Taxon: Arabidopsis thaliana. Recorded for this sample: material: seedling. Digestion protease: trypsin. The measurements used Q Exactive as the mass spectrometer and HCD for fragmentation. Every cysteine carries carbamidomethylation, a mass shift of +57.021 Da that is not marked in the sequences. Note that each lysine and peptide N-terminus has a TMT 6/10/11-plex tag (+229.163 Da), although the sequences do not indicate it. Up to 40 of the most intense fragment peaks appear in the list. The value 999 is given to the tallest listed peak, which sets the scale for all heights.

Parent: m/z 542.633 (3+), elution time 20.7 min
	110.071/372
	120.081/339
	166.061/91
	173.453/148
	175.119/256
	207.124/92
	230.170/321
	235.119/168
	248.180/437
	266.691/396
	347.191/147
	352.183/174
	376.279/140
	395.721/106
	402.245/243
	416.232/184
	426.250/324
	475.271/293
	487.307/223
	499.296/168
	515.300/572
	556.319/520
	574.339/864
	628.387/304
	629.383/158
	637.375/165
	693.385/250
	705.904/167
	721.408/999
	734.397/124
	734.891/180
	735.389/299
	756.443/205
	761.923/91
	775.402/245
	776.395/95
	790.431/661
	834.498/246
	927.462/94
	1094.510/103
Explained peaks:
  120.081 F immonium
  175.119 y1
  230.170 intact tag
  266.691 y2²⁺
  426.250 y5²⁺
  775.402 b5
  1094.510 b8
Putative IDs:
#1 TSELDGFDKR | 85%
Modifications: only the fixed ones
Formula: C65[13C]8H118N16[15N]2O23
Monoisotopic mass: 1624.8826 Da
Share of listed intensity explained: 18%
Bonds covered: 3 of 9
Observed mass: 1624.877 Da
Further peaks fit a co-eluting peptide: SSAVFIPHGPGAVR (3+, m/z 541.98): y4 402.245, b3 475.271, y5 499.296, y6 556.319, b4 574.339, b5 721.408, y8 790.431